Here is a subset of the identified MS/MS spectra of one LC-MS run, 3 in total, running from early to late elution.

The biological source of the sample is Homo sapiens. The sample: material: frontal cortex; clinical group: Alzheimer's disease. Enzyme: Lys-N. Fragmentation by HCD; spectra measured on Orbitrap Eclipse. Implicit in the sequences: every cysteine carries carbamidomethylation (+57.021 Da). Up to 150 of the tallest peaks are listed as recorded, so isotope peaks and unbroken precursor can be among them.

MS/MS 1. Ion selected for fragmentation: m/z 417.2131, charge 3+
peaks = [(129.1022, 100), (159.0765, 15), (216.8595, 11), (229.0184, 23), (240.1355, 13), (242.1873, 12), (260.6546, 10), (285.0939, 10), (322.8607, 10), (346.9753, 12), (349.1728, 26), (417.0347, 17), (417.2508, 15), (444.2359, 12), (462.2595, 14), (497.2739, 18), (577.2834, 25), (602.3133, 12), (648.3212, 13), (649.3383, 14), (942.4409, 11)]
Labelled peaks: 349.1728 -> y3, 462.2595 -> y4, 497.2739 -> b5-H2O, 577.2834 -> y5, 602.3133 -> b6, 648.3212 -> y6
Best hit: KSPTTSADLKSD
Estimated confidence: fairly confident, 90%
Monoisotopic mass: 1248.6198 Da | Precursor mass error: -1.8 ppm | Share of listed intensity explained: 27% | Source protein: Breast carcinoma-amplified sequence 1 (BCAS1, O75363) | Species: Homo sapiens | Residues whose order the peaks leave open: K1-S6, K10-D12

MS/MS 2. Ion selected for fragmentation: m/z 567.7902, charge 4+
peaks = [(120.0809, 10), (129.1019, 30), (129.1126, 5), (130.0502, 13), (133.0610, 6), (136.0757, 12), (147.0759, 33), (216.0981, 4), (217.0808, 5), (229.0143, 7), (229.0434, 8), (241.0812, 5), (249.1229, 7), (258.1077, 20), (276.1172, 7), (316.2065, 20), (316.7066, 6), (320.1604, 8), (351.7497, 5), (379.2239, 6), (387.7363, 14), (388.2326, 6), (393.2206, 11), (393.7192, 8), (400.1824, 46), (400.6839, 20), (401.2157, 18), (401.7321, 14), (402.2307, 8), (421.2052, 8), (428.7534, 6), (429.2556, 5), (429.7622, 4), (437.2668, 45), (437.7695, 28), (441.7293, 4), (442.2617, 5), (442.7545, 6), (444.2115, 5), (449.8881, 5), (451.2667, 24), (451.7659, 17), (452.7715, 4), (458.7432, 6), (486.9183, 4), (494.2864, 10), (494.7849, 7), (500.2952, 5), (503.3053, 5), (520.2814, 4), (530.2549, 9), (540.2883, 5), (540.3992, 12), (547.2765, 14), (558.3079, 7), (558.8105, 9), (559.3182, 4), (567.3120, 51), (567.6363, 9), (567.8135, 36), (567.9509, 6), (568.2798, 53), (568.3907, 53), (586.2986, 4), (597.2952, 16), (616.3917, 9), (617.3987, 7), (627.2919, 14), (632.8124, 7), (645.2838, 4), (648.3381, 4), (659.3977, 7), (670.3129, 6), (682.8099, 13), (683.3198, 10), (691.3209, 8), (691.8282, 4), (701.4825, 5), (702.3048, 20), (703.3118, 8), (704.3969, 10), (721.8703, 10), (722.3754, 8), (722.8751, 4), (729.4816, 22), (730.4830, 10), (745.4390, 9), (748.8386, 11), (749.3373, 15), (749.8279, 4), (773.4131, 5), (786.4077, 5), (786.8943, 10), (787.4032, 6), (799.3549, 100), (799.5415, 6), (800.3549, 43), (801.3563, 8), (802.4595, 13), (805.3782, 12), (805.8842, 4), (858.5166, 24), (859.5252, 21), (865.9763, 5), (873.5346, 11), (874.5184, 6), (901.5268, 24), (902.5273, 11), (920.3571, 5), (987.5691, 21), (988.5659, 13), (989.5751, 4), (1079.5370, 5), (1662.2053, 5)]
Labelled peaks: 120.0809 -> imm. F, 129.1126 -> imm. R, 136.0757 -> imm. Y, 547.2765 -> y9^2, 586.2986 -> y5-NH3, 627.2919 -> y10^2, 659.3977 -> b5, 682.8099 -> y11-NH3^2, 691.3209 -> y11^2, 691.8282 -> y11^2 isotope, 748.8386 -> y12^2, 749.3373 -> y12^2 isotope, 805.3782 -> y13^2, 805.8842 -> y13^2 isotope
Best hit: KRNFILDQCNVYNSGQRR
Estimated confidence: fairly confident, 90%
Monoisotopic mass: 2267.1342 Da | Precursor mass error: -1.1 ppm | Share of listed intensity explained: 9% | Source protein: Heterogeneous nuclear ribonucleoprotein U-like protein 2 (HNRNPUL2, Q1KMD3) | Species: Homo sapiens | Residues whose order the peaks leave open: K1-I5, N10-R18

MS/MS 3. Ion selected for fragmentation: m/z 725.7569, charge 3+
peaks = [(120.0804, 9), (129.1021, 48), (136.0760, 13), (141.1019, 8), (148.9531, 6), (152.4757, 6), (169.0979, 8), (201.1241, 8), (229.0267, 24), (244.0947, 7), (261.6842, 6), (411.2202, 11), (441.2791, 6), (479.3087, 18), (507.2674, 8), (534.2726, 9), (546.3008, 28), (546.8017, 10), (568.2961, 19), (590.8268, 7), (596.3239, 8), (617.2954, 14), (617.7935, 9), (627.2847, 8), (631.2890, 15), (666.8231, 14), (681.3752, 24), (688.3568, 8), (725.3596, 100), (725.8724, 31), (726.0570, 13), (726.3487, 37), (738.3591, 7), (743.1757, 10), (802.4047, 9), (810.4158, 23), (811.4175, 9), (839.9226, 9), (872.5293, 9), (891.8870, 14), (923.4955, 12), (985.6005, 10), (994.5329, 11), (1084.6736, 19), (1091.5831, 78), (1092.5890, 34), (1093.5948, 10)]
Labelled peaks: 129.1021 -> b2^2, 141.1019 -> internal PA-CO, 169.0979 -> internal PA, 201.1241 -> internal IS, 411.2202 -> internal PALE, 546.3008 -> y10^2, 546.8017 -> y10^2 isotope, 568.2961 -> y5, 681.3752 -> y6, 810.4158 -> y7, 811.4175 -> y7 isotope, 872.5293 -> b8, 923.4955 -> y8, 985.6005 -> b9, 994.5329 -> y9, 1084.6736 -> b10, 1091.5831 -> y10, 1092.5890 -> y10 isotope, 1093.5948 -> y10 2nd isotope
Best hit: KKISSIQSIVPALEIANAHR
Estimated confidence: fairly confident, 90%
Monoisotopic mass: 2174.2535 Da | Precursor mass error: -2.1 ppm | Share of listed intensity explained: 47% | Source protein: 60 kDa heat shock protein, mitochondrial (HSPD1, P10809) | Species: Homo sapiens | Residues whose order the peaks leave open: I3-S8, A16-R20